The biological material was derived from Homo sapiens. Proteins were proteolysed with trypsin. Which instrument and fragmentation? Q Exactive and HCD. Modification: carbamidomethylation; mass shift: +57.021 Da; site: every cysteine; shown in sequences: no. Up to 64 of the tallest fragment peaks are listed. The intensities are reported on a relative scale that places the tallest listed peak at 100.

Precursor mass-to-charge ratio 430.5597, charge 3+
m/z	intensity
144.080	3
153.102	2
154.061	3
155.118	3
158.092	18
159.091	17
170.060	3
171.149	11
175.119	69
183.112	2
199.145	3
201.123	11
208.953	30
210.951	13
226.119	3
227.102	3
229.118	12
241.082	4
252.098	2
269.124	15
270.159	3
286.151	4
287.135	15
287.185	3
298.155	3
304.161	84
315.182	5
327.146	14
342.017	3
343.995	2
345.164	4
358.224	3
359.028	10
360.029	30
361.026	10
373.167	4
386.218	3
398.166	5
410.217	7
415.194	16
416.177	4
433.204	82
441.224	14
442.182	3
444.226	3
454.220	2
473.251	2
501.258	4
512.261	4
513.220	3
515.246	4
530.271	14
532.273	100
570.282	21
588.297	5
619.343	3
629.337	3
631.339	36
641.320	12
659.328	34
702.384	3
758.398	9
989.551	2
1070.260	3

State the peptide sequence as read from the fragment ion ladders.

The 3+ precursor ion, m/z 430.5597, has neutral mass 1288.657 Da.

y series, read from the C-terminus, beginning at water plus a proton (19.018):
y1 175.119: +156.101 = R
y2 304.161: +129.042 = E
y3 433.204: +129.043 = E
y4 532.273: +99.069 = V
y5 631.339: +99.066 = V
y6 702.384: +71.045 = A
MH+ exceeds the last y ion by 587.28, corresponding to a gap (residues unknown)

b-ion ladder, read starting at the N-terminus, from a single proton (1.007):
b2 315.182: +314.175 = maybe K + W; order not shown
b3 501.258: +186.076 = W
b4 588.297: +87.039 = S
b5 659.328: +71.031 = A
b6 758.398: +99.070 = V

These singly charged ions give only part of the sequence: (314.175 Da)WSAVVEER.

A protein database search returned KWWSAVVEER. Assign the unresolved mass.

- KW: calculated 314.174, observed 314.175
Calculated mass 1288.656 Da; observed 1288.657 Da.

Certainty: 0.99
Fragment matches: b2^2 = 158.092 | imm(W) = 159.091 | internal VV-CO = 171.149 | y1 = 175.119 | internal VV = 199.145 | internal VE-CO = 201.123 | internal VE = 229.118 | y2-H2O = 286.151 | y2-NH3 = 287.135 | a2 = 287.185 | b2-NH3 = 298.155 | y2 = 304.161 | b2 = 315.182 | internal WW = 373.167 | y3-H2O = 415.194 | y3-NH3 = 416.177 | y3 = 433.204 | internal WSAV = 444.226 | b3 = 501.258 | y4-NH3 = 515.246 | y4 = 532.273 | b4-H2O = 570.282 | b4 = 588.297 | y5 = 631.339 | b5-H2O = 641.320 | b5 = 659.328 | y6 = 702.384 | b6 = 758.398